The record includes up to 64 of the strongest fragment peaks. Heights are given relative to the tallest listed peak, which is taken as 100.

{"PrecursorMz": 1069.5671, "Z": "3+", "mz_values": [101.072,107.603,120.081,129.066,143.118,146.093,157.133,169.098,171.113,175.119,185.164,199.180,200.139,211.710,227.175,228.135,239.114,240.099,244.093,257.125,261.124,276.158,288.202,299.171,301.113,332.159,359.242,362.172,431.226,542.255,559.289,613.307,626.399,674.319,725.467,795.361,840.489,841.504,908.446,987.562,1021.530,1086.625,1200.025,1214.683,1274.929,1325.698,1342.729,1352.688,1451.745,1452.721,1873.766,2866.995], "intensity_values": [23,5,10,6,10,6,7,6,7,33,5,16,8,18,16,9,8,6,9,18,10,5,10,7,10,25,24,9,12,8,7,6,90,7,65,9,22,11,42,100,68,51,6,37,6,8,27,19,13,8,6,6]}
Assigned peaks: imm(Q) at 101.072, imm(F) at 120.081, int AV-28 at 143.118, int PA at 169.098, int AV at 171.113, y1 at 175.119, a2 at 199.180, int VQ-28 at 200.139, b2 at 227.175, int VQ at 228.135, int QD at 244.093, int QQ at 257.125, int PY at 261.124, y2 at 288.202, int AVQ at 299.171, int QDG at 301.113, int PYA at 332.159, y3 at 359.242, int VFD at 362.172, int PYAV at 431.226, int PYAVQ at 559.289, b6 at 613.307, y6 at 626.399, y7 at 725.467, y8 at 840.489, b9 at 908.446, y9 at 987.562, b10 at 1021.530, y10 at 1086.625, y11 at 1214.683, y12-17 at 1325.698, y12 at 1342.729, b13 at 1352.688, b14 at 1451.745
Rank 1: LLAEADSHALPYAVQDGLQQVFDVPAVALR, probability 99%
Elemental formula: C145H228N38O44
Theoretical neutral mass: 3205.6772 Da
Error: +0.7 ppm
Intensity explained: 86%
Bonds covered: 16 of 29
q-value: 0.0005
Neutral mass: 3205.679 Da
Residues whose order the peaks leave open: A3-D6, S7-A9, P11-A13, Q15-L18, P25-V27

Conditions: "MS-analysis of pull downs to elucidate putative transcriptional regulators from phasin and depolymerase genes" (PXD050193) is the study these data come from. The biological source of the sample is Cupriavidus necator H16. The digesting enzyme was trypsin. For these measurements the instrument was Q Exactive HF. These are deconvoluted peaks, so an ion of higher charge, the precursor included, can appear at its 1+ m/z.